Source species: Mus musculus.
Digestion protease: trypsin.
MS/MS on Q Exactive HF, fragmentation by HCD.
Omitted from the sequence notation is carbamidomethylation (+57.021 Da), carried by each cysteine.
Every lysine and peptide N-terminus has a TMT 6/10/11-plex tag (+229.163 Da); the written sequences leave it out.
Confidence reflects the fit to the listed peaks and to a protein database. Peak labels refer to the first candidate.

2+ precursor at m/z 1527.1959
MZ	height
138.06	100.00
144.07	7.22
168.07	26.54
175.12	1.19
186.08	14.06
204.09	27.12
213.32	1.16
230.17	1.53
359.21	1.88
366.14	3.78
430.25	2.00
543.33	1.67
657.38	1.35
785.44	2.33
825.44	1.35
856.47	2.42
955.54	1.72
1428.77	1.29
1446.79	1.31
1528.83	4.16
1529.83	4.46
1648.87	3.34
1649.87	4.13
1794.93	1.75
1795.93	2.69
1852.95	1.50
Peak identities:
175.12 y1+ +R
359.21 b1+ +E
430.25 b2+ +A
543.33 b3+ +L
657.38 b4+ +N
785.44 b5+ +Q
856.47 b6+ +A
955.54 b7+ +V
138.06 oxonium HexNAc fragment
144.07 oxonium HexNAc fragment
168.07 oxonium HexNAc-2H2O
186.08 oxonium HexNAc-H2O
204.09 oxonium HexNAc
366.14 oxonium HexHexNAc
1648.87 Y1+
1794.93 Y1+Fuc+
230.17 cleaved tag
1649.87 Y1+ isotope
1795.93 Y1+Fuc+ isotope
Best candidate: EALNQAVN(HexNAc4Hex4Fuc1)TTR with an M+1 precursor (confidence 90%)
Modified residues: an N-glycan of composition HexNAc4Hex4Fuc1 on N8 | Theoretical neutral mass: 3051.3704 Da | Intensity explained: 93% | Bond coverage: 8 of 10 | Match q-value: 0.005 | Order not fixed by the main ion series: N8-T10